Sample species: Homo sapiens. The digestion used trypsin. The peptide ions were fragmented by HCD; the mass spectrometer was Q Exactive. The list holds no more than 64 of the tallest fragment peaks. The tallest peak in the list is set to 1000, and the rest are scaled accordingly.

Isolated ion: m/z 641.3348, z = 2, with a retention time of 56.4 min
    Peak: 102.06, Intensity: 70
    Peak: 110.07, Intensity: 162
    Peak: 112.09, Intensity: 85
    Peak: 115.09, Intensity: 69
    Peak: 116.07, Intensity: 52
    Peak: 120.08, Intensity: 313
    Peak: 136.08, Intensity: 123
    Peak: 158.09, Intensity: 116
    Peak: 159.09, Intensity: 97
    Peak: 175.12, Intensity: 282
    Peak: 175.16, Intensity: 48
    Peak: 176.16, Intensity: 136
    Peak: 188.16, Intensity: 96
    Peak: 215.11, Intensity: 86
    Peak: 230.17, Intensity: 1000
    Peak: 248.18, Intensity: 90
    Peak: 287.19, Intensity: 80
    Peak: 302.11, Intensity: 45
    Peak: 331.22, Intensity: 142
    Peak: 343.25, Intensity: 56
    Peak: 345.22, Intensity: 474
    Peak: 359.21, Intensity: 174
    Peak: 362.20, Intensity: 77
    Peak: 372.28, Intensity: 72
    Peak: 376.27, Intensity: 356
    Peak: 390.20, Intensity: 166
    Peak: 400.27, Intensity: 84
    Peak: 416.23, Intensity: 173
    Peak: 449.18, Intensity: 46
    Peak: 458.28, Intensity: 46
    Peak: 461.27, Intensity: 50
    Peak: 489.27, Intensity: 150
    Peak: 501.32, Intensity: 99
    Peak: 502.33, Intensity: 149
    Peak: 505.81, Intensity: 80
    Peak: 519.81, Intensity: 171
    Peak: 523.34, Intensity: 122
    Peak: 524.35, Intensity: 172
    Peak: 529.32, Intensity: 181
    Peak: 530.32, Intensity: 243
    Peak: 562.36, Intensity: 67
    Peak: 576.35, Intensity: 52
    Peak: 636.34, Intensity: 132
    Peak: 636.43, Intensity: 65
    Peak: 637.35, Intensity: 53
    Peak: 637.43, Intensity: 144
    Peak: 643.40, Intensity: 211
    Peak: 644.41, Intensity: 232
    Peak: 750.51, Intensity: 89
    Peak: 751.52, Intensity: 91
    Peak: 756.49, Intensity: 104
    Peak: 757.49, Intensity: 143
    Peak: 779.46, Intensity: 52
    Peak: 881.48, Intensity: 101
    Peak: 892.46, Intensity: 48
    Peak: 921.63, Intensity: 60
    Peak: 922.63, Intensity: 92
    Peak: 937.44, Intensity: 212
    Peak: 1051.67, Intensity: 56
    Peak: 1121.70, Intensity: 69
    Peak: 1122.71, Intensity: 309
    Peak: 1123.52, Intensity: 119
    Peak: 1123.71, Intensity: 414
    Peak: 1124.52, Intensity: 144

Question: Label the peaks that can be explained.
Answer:
| m/z | ion |
|---|---|
| 175.12 | y1 |
| 345.22 | y3 |
| 892.46 | y7 |
| 390.20 | b1 |
| 489.27 | b2 |
| 636.34 | b3 |
| 937.44 | b5 |
| 158.09 | y1-NH3 |
| 215.11 | y2-NH3 |
| 362.20 | a1 |
| 461.27 | a2 |
| 449.18 | int. FWD |
| 112.09 | imm. R-NH3 |
| 120.08 | imm. F |
| 159.09 | imm. W |
| 230.17 | tag ion |

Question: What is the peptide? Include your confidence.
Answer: (tmt)-C(cam)VFWDLGR
Match probability: 99%

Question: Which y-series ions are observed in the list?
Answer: y1, y3 and y7.

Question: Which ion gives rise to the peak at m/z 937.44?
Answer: m/z 937.44 corresponds to b5, i.e. the first 5 residues (CVFWD), charge 1+.

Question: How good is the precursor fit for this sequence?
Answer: Theoretical m/z = 641.3342, thus error = +0.9 ppm.

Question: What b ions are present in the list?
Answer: b1, b2, b3 and b5.